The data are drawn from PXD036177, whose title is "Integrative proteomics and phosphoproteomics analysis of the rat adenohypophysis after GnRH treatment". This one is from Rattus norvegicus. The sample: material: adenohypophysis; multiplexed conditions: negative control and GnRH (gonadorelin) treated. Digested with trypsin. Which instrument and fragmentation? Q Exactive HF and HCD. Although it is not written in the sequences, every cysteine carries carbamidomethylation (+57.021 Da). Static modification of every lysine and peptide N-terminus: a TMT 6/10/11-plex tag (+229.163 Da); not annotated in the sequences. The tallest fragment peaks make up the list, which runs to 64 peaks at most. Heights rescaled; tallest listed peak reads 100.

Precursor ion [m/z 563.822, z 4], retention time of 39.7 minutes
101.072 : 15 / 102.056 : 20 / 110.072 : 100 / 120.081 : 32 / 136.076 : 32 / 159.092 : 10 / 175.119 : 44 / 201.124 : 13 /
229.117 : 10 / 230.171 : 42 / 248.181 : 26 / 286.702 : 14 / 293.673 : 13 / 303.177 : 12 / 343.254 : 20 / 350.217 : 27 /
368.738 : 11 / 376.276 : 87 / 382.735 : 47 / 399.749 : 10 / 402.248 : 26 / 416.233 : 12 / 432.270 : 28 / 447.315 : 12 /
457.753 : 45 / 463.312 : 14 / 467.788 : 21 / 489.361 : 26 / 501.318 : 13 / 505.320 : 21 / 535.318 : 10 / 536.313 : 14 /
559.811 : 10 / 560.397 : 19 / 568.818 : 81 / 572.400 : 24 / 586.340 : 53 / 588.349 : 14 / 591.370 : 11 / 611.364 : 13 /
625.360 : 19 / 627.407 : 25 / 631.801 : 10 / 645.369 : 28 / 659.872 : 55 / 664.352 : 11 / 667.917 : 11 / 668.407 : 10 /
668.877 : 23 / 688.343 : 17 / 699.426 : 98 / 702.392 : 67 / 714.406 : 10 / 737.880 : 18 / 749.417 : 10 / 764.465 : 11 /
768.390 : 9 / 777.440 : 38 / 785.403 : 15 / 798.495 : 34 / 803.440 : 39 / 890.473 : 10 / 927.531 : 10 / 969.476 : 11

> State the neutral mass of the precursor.
Result 2251.259 Da; calc: (m/z − 1.00728) × 4.

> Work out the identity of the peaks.
110.072 imm H, 568.818 b9(2+), 702.392 y7, 659.872 b11-18(2+), 382.735 b5(2+), 175.119 y1, 230.171 intact tag, 803.440 y8, 432.270 b6(2+), 645.369 y6, 402.248 y3, 627.407 b4, 668.877 b11(2+), 467.788 b7(2+), 343.254 b1, 625.360 b10(2+), 101.072 imm Q, 588.349 y5, 501.318 y4, 201.124 int(IS), 303.177 y2, 764.465 b5, 229.117 int(DI), 559.811 b9-18(2+)

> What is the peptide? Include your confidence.
LVANHVASDISLTGGSVVQR
Assignment confidence: high